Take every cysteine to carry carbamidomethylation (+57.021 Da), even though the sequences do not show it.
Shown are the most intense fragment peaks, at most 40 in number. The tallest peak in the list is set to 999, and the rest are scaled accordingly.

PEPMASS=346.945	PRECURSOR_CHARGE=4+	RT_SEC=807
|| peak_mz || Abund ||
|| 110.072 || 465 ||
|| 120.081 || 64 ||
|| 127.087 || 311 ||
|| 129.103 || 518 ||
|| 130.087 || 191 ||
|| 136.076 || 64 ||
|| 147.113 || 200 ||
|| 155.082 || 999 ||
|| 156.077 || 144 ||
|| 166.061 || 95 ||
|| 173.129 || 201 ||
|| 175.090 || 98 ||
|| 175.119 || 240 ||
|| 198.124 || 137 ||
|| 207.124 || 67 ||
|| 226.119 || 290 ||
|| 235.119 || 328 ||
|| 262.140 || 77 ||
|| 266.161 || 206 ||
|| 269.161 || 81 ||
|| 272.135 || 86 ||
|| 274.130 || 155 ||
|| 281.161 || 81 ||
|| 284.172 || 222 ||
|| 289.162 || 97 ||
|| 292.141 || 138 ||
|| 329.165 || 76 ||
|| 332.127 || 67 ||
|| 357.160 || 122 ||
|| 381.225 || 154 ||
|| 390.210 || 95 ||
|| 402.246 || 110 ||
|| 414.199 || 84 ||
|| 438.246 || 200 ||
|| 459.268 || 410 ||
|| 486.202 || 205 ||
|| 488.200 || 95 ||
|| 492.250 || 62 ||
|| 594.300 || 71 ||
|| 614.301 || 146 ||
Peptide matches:
- LLDKTTVSHNTR [90%]
Modifications: none; Formula: C58H101N19O20; Theoretical neutral mass: 1383.7470 Da; Share of listed intensity explained: 13%; Bonds covered: 3 of 11; Protein: NADH-cytochrome b5 reductase 1 (Cyb5r1, Q9DB73); Position in protein: 51-62; Precursor neutral mass: 1383.751 Da
Fragment matches: [(110.072, "imm(H)"), (175.119, "y1+"), (614.301, "y5+"), (390.210, "y3+")]

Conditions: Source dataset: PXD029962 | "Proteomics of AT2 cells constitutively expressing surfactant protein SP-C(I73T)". The sample was sourced from Mus musculus. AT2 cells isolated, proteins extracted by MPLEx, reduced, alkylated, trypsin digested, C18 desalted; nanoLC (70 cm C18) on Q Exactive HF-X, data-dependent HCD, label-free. Cleaved with trypsin. The fragmentation method was HCD.